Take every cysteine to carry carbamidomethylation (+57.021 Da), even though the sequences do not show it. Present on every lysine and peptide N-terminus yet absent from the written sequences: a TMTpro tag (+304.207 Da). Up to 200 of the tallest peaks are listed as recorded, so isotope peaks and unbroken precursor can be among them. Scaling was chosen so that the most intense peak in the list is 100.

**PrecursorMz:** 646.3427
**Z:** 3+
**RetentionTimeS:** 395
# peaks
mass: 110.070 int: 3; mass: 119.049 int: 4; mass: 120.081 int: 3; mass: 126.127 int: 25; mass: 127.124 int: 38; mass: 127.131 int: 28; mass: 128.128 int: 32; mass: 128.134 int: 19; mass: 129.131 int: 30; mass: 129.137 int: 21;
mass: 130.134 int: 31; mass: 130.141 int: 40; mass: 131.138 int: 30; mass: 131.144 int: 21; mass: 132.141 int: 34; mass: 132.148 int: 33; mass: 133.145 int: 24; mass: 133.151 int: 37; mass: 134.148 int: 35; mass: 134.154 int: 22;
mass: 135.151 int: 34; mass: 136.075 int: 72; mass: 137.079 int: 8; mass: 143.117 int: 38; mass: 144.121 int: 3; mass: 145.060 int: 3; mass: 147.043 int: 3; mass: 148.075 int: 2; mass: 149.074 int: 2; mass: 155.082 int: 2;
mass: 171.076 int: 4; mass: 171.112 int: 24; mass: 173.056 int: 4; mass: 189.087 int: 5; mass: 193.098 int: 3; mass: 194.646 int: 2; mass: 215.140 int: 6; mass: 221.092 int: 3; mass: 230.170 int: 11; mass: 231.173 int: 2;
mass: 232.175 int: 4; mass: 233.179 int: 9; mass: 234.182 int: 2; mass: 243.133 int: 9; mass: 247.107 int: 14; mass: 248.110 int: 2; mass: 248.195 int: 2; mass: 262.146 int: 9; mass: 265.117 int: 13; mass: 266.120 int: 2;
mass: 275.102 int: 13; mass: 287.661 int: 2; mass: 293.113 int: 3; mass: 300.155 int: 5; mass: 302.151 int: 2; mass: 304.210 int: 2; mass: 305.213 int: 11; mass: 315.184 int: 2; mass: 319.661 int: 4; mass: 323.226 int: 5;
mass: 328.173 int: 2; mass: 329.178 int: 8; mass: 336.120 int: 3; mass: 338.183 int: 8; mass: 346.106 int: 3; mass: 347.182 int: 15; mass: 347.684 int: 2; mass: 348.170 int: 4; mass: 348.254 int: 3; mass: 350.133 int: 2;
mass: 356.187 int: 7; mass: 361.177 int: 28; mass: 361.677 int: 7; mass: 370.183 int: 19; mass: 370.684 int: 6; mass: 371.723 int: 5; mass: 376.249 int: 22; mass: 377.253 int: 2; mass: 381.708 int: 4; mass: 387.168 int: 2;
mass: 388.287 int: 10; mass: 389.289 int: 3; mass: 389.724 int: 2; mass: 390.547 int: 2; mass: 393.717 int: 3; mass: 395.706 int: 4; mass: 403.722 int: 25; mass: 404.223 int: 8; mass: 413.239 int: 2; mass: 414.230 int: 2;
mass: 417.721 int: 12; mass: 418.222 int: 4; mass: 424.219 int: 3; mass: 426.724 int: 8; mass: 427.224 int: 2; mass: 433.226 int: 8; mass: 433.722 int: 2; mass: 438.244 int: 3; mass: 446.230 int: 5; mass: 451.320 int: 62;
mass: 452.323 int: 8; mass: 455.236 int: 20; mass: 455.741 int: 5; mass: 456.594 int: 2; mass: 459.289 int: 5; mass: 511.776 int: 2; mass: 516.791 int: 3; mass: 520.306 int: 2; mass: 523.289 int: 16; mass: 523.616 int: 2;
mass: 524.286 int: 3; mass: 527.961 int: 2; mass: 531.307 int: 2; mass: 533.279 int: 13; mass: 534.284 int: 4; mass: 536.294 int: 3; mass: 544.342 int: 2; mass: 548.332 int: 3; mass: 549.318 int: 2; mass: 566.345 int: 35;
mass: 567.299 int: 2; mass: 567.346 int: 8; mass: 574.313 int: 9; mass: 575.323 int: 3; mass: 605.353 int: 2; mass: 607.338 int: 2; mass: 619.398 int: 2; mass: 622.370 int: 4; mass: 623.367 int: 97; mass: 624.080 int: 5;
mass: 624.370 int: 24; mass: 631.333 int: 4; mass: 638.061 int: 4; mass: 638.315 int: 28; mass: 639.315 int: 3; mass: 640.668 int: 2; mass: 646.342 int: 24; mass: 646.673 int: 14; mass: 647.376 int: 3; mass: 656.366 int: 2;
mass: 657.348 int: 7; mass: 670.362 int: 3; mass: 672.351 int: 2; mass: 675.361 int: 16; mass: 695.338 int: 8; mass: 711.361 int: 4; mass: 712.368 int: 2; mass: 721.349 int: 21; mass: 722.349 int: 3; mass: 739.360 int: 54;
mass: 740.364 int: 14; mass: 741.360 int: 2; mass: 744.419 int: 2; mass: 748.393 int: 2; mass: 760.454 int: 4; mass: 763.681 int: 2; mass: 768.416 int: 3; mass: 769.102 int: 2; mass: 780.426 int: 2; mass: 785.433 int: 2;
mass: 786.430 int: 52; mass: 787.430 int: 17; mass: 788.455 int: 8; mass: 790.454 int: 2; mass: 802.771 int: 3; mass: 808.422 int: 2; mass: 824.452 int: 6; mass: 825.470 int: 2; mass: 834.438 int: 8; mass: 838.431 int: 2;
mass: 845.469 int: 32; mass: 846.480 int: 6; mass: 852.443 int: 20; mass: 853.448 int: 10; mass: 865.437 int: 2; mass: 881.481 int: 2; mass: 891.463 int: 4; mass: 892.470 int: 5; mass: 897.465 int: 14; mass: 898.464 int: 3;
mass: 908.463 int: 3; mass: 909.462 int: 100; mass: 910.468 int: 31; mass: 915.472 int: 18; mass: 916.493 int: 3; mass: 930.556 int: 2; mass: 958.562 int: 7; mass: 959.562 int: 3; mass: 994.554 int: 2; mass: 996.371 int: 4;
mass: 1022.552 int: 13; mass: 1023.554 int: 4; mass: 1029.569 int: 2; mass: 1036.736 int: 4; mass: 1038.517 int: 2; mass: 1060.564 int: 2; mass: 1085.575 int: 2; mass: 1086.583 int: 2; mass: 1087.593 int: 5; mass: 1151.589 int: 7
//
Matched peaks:
451.320 y1
566.345 y2
623.367 y3
786.430 y4
393.717 y4 2+
915.472 y5
1085.575 y7
376.249 b1
523.289 b2
638.315 b3
739.360 b4
852.443 b5
909.462 b6
1022.552 b7
1151.589 b8
548.332 y2-H2O
549.318 y2-NH3
605.353 y3-H2O
768.416 y4-H2O
897.465 y5-H2O
459.289 b2-CH4SO
574.313 b3-CH4SO
675.361 b4-CH4SO
721.349 b4-H2O
834.438 b5-H2O
845.469 b6-CH4SO
891.463 b6-H2O
1087.593 b8-CH4SO
348.254 a1
711.361 a4
824.452 a5
994.554 a7
640.668 parent-NH3 3+
646.342 parent 3+
143.117 internal LG-CO
145.060 internal GD-CO
171.112 internal LG
173.056 internal GD
193.098 internal YG-CO
215.140 internal TL
221.092 internal YG
243.133 internal IE
265.117 internal EY-CO
275.102 internal EY-H2O
293.113 internal EY
300.155 internal GIE
336.120 internal YGD
350.133 internal EYG
413.239 internal LGIE
136.075 Imm-Y
305.213 whole tag
126.127 reporter ion
127.124 reporter ion
127.131 reporter ion
128.128 reporter ion
128.134 reporter ion
129.131 reporter ion
129.137 reporter ion
130.134 reporter ion
130.141 reporter ion
131.138 reporter ion
131.144 reporter ion
132.141 reporter ion
132.148 reporter ion
133.145 reporter ion
133.151 reporter ion
134.148 reporter ion
134.154 reporter ion
135.151 reporter ion
137.079 Imm-Y isotope
144.121 internal LG-CO isotope
266.120 internal EY-CO isotope
377.253 b1 isotope
452.323 y1 isotope
567.346 y2 isotope
624.370 y3 isotope
639.315 b3 isotope
646.673 parent 3+ isotope
712.368 a4 isotope
722.349 b4-H2O isotope
740.364 b4 isotope
787.430 y4 isotope
853.448 b5 isotope
898.464 y5-H2O isotope
910.468 b6 isotope
1023.554 b7 isotope
1086.583 y7 isotope
Shortlist:
- AM[+15.9949]DTLGIEYGDK, 99%
PTMs: oxidation on M2 | Formula: C72[13C]14H139N15[15N]4O28S | Monoisotopic mass: 1936.0109 Da | Precursor mass error: -2.4 ppm | Backbone bonds with an ion: 11 of 11 | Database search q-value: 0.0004 | Organism: Homo sapiens | Observed mass: 1936.006 Da

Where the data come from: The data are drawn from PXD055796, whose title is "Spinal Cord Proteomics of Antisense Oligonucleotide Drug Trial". The origin of the sample is Homo sapiens. Sample details: run type: fraction series; material: spinal cord tissue; extract: high-pH reversed-phase peptide fraction; fraction: 62. Protein digestion was performed with trypsin. Instrument and fragmentation method: Orbitrap Astral, HCD.